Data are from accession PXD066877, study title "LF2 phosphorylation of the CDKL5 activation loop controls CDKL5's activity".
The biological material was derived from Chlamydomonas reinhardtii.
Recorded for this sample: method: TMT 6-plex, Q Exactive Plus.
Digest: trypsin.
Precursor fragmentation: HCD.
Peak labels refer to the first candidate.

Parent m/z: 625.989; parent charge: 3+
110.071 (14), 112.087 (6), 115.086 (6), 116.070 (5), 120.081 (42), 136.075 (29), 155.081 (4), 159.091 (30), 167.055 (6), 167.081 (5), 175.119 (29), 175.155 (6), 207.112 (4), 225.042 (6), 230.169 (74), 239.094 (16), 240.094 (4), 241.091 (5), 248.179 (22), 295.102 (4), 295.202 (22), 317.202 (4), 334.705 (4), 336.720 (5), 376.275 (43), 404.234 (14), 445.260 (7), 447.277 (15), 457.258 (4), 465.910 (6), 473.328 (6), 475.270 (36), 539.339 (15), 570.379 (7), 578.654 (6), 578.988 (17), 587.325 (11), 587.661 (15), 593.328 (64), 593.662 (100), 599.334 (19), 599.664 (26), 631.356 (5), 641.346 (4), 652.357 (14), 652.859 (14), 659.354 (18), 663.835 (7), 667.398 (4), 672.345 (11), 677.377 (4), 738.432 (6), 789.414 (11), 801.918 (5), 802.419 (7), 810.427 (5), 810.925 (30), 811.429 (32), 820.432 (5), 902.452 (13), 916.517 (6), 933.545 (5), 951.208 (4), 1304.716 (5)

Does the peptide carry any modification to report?
Yes, the peptide bears a TMT 6/10/11-plex tag on the N-terminus, phosphorylation on T10 and a TMT 6/10/11-plex tag on K12.

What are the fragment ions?
112.087 imm R-NH3, 120.081 imm F, 159.091 imm W, 175.119 y1, 230.169 cleaved tag, 295.202 y3 2+, 317.202 b1, 336.720 y4-H3PO4 2+, 404.234 b2, 447.277 a3, 457.258 b3-H2O, 475.270 b3, 593.328 precursor-H3PO4 3+, 593.662 precursor-H3PO4 3+ M+1, 631.356 a5, 641.346 b5-H2O, 652.357 y10-H3PO4 2+, 652.859 y10-H3PO4 2+ M+1, 659.354 b5, 902.452 b7, 933.545 y7-H3PO4

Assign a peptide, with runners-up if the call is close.
[+229.1629]-SSAPSWGFGT[+79.9663]GK[+229.1629]R (99%)

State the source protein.
Uncharacterized protein (CHLRE_06g261900v5, A8HXB8), residues 269 to 281.

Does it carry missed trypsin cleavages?
1; cleavage was missed after K12.

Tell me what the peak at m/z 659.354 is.
Identity of m/z 659.354: b5 - the first 5 residues (SSAPS), charge 1+.

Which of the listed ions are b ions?
b1, b2, b3, b5 and b7.